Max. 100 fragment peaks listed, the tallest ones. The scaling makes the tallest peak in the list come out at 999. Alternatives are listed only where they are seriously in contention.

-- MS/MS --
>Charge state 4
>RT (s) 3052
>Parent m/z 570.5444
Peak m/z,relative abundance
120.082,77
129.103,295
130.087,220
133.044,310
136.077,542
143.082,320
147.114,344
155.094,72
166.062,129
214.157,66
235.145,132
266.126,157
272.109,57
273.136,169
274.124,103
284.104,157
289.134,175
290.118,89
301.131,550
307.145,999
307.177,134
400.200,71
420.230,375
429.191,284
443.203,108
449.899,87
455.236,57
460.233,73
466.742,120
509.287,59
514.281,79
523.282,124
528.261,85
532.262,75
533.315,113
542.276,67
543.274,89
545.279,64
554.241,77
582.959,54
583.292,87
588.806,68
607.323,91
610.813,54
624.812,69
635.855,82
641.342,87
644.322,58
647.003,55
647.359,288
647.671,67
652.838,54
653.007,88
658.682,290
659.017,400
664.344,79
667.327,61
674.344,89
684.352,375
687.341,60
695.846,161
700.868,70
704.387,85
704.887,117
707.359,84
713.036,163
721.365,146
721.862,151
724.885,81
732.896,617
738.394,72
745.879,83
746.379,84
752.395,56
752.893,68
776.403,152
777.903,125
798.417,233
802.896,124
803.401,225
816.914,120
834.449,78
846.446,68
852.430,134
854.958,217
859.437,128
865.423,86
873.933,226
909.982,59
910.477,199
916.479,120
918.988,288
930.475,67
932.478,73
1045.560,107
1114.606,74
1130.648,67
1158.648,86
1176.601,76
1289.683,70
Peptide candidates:
  [+43.0058]-VYHQLMGHRPQLENLLC[+57.0215]K | moderate, 75%
  none of these | very low, 25%
Peak assignments: y1-H2O 129.10, y1-NH3 130.09, imm. C(cam) 133.04, imm. Y 136.08, b1 143.08, y1 147.11, internal HQ 266.13, internal YH-CO 273.14, internal LC[+57.0215] 274.12, y2-H2O 289.13, y2-NH3 290.12, internal YH 301.13, y2 307.15, y3 420.23, internal YHQ 429.19, b3 443.20, y4 533.32, internal YHQL 542.28, b4-NH3 554.24, b14+++ 582.96, b9++ 583.29, y10++ 635.86, y5 647.36, y16+++ 658.68, y16+++ isotope 659.02, b5-NH3 667.33, b5 684.35, b11-NH3++ 687.34, b11++ 695.85, y11++ 704.39, y11++ isotope 704.89, y17+++ 713.04, y12++ 732.90, b12++ 752.40, b12++ isotope 752.89, y6 776.40, y13++ 798.42, b13++ 816.91, y14-NH3++ 846.45, y14++ 854.96, b14-NH3++ 865.42, b14++ 873.93, y15-H2O++ 909.98, y15-NH3++ 910.48, y15++ 918.99, b15++ 930.48, y9 1114.61

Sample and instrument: Digestion enzyme: trypsin. Mass spectrometer: Orbitrap Exploris 480. Fragmentation method: HCD.